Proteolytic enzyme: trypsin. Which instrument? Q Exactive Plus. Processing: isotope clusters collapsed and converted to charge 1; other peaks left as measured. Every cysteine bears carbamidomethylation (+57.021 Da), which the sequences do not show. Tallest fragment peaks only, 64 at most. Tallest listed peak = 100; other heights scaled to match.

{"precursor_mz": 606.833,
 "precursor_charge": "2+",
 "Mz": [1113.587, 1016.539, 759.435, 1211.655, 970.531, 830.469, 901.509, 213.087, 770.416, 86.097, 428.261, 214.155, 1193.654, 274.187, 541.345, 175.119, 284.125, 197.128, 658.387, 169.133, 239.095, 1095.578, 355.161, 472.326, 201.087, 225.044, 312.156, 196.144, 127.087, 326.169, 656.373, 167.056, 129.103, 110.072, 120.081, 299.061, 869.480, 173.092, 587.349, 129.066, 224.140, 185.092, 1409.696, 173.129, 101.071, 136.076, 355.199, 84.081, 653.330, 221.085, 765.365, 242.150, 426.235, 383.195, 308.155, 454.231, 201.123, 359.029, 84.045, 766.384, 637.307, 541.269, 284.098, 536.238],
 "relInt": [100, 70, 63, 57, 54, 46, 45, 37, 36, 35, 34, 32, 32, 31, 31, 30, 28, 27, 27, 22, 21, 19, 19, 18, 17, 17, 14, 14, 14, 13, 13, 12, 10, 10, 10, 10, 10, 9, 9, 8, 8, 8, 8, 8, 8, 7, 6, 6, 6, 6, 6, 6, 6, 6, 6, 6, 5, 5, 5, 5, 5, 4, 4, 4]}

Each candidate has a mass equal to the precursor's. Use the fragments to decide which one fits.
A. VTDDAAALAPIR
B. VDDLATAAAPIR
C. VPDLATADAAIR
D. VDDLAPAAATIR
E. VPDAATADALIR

It's E: VPDAATADALIR. Number of matched b and y ions: 3 for A, 2 for B, 6 for C, 2 for D and 13 for E.

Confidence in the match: very high, 99%
Peak labels:
ion	m/z
y1	175.119
y4	472.326
y5	587.349
y6	658.387
y7	759.435
y8	830.469
y9	901.509
y10	1016.539
y11	1113.587
b2	197.128
b3	312.156
b4	383.195
b5	454.231
y11-H2O	1095.578
a2	169.133
a4	355.199
a5	426.235
int(AT)	173.092
int(PD-CO)	185.092
int(PD)	213.087
int(PDA)	284.125
int(PDAA)	355.161
L/I immonium	86.097